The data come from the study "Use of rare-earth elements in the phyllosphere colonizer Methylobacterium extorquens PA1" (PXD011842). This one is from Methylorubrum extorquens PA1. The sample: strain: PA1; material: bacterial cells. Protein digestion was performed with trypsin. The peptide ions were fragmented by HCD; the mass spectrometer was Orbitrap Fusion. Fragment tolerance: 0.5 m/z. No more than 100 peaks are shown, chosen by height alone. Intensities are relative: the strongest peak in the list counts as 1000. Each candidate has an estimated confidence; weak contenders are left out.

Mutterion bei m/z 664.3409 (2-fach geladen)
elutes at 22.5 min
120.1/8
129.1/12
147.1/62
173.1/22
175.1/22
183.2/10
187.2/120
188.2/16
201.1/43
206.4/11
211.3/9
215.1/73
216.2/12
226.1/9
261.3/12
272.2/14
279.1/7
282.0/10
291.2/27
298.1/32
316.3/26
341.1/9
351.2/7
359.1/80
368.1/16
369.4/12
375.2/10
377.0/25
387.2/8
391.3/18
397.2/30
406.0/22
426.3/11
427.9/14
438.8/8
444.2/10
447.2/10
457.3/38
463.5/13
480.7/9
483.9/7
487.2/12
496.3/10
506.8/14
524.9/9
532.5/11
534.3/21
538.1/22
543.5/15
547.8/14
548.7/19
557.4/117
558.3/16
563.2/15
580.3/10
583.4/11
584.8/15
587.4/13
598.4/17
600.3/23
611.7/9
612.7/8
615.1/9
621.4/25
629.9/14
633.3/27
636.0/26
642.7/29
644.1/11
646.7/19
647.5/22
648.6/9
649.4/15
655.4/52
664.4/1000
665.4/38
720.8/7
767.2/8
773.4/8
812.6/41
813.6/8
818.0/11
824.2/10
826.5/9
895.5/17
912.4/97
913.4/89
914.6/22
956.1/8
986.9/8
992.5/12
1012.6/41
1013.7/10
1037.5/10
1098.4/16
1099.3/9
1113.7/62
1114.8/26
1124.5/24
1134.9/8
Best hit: TLTVTYDKDGSK [very strong]
Mods: none
Chemical formula: C57H94N14O22
Theoretical neutral mass: 1326.6667 Da
Cleavages seen: 8 of 11
Measured neutral mass: 1326.667 Da
Residues the ladder does not order: T1-L2, K8-D9, G10-S11
Fragment annotation:
129.1  y1-H2O
147.1  y1
187.2  a2
215.1  b2
291.2  y3
298.1  b3-H2O
316.3  b3
387.2  a4
397.2  b4-H2O
457.3  y8++
506.8  y9++
534.3  y5
557.4  y10++
649.4  y6
655.4  precursor-H2O++
812.6  y7
813.6  y7 iso1
895.5  y8-H2O
913.4  y8
914.6  y8 iso1
1012.6  y9
1013.7  y9 iso1
1037.5  b9
1113.7  y10
1114.8  y10 iso1